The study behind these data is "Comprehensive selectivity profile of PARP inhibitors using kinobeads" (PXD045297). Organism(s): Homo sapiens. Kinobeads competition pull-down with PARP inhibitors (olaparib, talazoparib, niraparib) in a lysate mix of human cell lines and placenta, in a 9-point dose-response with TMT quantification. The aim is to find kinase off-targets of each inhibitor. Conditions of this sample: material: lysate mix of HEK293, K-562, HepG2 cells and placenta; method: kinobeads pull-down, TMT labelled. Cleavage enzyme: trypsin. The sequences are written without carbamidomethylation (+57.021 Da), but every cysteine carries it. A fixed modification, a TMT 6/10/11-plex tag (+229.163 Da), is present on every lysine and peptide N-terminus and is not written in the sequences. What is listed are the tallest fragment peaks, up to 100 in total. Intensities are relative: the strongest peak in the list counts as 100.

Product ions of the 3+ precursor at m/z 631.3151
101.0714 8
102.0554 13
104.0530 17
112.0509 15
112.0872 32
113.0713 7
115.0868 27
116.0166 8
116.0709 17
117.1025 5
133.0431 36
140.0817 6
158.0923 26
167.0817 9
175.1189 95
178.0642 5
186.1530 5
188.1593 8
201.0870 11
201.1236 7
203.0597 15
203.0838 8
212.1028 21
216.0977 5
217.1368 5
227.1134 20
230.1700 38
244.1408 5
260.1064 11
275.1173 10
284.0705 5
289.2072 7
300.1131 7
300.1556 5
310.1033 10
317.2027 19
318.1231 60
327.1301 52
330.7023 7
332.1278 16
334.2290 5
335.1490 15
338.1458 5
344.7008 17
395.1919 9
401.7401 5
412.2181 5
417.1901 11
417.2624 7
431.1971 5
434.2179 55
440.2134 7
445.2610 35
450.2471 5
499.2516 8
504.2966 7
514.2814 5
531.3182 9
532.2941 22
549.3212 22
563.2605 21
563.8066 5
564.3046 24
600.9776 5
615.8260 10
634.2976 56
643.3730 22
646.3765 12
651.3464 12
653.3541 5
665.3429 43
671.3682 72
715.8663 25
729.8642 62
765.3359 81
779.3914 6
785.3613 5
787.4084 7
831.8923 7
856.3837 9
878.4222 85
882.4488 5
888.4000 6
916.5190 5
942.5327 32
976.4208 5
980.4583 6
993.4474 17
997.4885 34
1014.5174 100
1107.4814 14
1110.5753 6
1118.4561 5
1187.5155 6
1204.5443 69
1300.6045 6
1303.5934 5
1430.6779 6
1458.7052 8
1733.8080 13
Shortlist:
  SQSRPNDIMAEVCR (prob. 99%)
PTMs: only the fixed ones
Elemental formula: C73[13C]4H131N24[15N]O26S2
Calculated mass: 1890.9243 Da
Precursor error: -0.4 ppm
Intensity explained: 74%
Bonds covered: 12 of 13
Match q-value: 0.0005
Protein: 5'-AMP-activated protein kinase catalytic subunit alpha-1 (PRKAA1, Q13131)
Taxon: Homo sapiens
Neutral mass: 1890.923 Da
Assignments: 175.1189 y1; 335.1490 y2; 434.2179 y3; 563.2605 y4; 634.2976 y5; 765.3359 y6; 878.4222 y7; 993.4474 y8; 1204.5443 y10; 317.2027 b1; 445.2610 b2; 532.2941 b3; 344.7008 b4 2+; 450.2471 b6 2+; 1014.5174 b7; 564.3046 b8 2+; 665.3429 b10 2+; 729.8642 b11 2+; 779.3914 b12 2+; 158.0923 y1-NH3; 318.1231 y2-NH3; 417.1901 y3-NH3; 431.1971 y7-NH3 2+; 976.4208 y8-NH3; 1187.5155 y10-NH3; 514.2814 b3-H2O; 671.3682 b4-NH3; 997.4885 b7-NH3; 499.2516 b7-NH3 2+; 1110.5753 b8-NH3; 289.2072 a1; 417.2624 a2; 504.2966 a3; 201.0870 AE internal; 203.0838 MA internal; 212.1028 PN internal; 216.0977 QS internal; 244.1408 SR internal; 260.1064 VC internal; 300.1556 AEV internal; 327.1301 PND internal; 332.1278 MAE internal; 440.2134 PNDI internal; 101.0714 imm(Q); 102.0554 imm(E); 104.0530 imm(M); 112.0872 imm(R-NH3); 133.0431 imm(C(cam)); 230.1700 tag ion